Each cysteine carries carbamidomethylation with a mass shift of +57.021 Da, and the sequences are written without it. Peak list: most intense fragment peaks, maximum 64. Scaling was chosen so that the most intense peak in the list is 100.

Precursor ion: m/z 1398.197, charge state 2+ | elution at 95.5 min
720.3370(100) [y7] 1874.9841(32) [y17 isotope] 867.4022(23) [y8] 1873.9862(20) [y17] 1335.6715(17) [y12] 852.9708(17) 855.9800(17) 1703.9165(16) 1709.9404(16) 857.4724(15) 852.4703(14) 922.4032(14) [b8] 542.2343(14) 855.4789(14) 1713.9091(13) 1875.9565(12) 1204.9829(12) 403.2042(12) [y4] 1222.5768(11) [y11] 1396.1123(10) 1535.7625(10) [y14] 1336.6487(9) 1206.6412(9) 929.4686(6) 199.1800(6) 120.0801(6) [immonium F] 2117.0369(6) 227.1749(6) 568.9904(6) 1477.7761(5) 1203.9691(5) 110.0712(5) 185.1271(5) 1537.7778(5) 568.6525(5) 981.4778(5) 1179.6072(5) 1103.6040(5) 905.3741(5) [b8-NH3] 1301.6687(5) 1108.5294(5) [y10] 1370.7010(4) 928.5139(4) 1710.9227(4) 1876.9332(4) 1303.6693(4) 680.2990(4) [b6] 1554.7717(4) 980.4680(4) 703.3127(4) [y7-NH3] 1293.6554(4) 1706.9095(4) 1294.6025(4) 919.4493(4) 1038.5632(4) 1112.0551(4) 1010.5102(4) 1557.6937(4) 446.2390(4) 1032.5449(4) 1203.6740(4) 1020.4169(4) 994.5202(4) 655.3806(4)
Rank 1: SYAMQVNQPLQTVLNQLFPGYGNGR
Estimated confidence: good
Modified residues: none | Elemental formula: C124H191N35O37S | Calculated monoisotopic mass: 2794.3861 Da | Neutral mass: 2794.379 Da | Order not shown by the fragments: S1-V6, N7-Q8, P9-Q11, T12-V13, Q16-L17, P19-Y21, G22-R25

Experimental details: Sample species: Homo sapiens. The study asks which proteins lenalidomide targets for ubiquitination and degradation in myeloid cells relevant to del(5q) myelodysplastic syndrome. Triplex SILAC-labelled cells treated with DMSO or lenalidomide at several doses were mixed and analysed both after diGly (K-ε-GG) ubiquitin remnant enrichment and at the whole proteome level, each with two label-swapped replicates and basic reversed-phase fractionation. The enzyme used for digestion was trypsin. Fragmentation | HCD.